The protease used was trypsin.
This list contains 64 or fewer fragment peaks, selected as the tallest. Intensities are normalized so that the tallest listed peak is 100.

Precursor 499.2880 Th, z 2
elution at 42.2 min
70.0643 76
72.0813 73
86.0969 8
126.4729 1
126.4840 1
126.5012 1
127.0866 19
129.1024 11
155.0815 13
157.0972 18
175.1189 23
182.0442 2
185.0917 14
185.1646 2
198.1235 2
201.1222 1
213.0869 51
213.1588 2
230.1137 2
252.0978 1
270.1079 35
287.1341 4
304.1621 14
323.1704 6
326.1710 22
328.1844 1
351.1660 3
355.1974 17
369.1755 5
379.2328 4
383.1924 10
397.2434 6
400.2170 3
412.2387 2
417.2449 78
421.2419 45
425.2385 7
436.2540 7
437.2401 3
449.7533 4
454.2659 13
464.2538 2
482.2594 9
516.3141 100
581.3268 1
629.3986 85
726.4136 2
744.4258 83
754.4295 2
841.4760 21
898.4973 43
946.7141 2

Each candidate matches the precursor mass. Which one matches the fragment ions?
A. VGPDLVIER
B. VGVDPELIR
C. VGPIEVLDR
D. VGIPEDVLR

Pick A, VGPDLVIER.

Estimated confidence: almost certain, 99%
Annotated peaks:
- y(1), 175.12
- y(2), 304.16
- y(3), 417.24
- y(4), 516.31
- y(5), 629.40
- y(6), 744.43
- y(7), 841.48
- y(7)++, 421.24
- y(8), 898.50
- y(8)++, 449.75
- b(2), 157.10
- b(4), 369.18
- b(5), 482.26
- b(6), 581.33
- y(2)-NH3, 287.13
- y(3)-NH3, 400.22
- y(6)-H2O, 726.41
- y(7)-H2O++, 412.24
- b(4)-H2O, 351.17
- b(5)-H2O, 464.25
- a(2), 129.10
- a(5), 454.27
- int. GP-CO, 127.09
- int. GP, 155.08
- int. PD-CO, 185.09
- int. LV-CO, 185.16
- int. PD, 213.09
- int. LV, 213.16
- int. GPD, 270.11
- int. PDL, 326.17
- int. DLV, 328.18
- int. GPDL, 383.19
- int. PDLV, 425.24
- imm P, 70.06
- imm V, 72.08
- imm L/I, 86.10